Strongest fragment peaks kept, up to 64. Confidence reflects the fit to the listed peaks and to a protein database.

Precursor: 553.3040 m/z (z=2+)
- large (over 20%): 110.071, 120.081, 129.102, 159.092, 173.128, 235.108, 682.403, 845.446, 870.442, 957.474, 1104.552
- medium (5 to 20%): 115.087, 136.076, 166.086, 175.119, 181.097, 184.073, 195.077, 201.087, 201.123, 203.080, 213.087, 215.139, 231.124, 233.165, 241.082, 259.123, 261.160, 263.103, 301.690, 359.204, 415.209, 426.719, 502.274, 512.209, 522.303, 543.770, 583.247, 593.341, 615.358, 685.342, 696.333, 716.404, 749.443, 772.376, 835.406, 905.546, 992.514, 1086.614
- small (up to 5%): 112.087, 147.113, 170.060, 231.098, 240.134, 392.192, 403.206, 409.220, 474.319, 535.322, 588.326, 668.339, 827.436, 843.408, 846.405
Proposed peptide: IFETIVNNR, 99%
Calculated mass: 1104.5928 Da | Precursor mass error: +0.6 ppm | Explained intensity: 19% | Bond coverage: 7 of 8 | Precursor neutral mass: 1104.593 Da
Fragment annotation: y1 = 175.119, y3 = 403.206, y4 = 502.274, y5 = 615.358, y6 = 716.404, y7 = 845.446, y8 = 992.514, b2 = 261.160, y7-H2O = 827.436, a2 = 233.165, immonium R-NH3 = 112.087, immonium F = 120.081

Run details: Sample: Homo sapiens. The sample: material: lung tumor tissue; clinical group: non-small cell lung carcinoma; extract: MHC class I immunoprecipitation (W6/32), eluted peptides. The analysis was done without digesting the sample with a protease. Acquisition was done on orbitrap.